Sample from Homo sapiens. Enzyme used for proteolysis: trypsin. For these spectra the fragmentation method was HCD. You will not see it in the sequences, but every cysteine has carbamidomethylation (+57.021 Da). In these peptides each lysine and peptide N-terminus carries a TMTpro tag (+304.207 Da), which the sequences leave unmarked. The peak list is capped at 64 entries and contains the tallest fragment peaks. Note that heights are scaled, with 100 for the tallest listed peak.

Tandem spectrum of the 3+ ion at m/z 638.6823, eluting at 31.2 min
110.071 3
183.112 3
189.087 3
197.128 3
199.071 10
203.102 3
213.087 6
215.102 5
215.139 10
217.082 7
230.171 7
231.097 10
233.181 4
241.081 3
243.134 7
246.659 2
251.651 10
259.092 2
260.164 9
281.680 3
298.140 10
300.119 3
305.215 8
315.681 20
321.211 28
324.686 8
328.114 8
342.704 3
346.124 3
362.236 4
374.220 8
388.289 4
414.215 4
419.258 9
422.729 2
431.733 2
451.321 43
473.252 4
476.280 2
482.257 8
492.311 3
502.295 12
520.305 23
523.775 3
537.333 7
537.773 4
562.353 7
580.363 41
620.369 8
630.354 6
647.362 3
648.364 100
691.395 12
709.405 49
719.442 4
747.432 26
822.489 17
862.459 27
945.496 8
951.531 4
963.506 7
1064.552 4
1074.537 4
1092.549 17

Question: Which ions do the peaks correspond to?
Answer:
451.32 → y1 +K
580.36 → y2 +E
709.41 → y3 +E
822.49 → y4 +I
951.53 → y5 +E
362.24 → b1 +G
419.26 → b2 +G
520.31 → b3 +T
648.36 → b4 +Q
747.43 → b5 +V
862.46 → b6 +D
963.51 → b7 +T
1092.55 → b8 +E
562.35 → y2-H2O
281.68 → y2-H2O^2+
691.40 → y3-H2O
502.30 → b3-H2O
630.35 → b4-H2O
945.50 → b7-H2O
1074.54 → b8-H2O
492.31 → a3
620.37 → a4
719.44 → a5
1064.55 → a8
189.09 → int DT-CO
199.07 → int DT-H2O
203.10 → int TE-CO
213.09 → int TE-H2O
215.10 → int VD
215.14 → int EI-CO
217.08 → int DT
231.10 → int TE
241.08 → int EE-H2O
243.13 → int EI
259.09 → int EE
328.11 → int DTE-H2O
346.12 → int DTE
305.22 → cleaved tag

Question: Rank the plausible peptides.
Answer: GGTQVDTEIEEK
Confidence: high, 99%
Lower-ranked matches: none found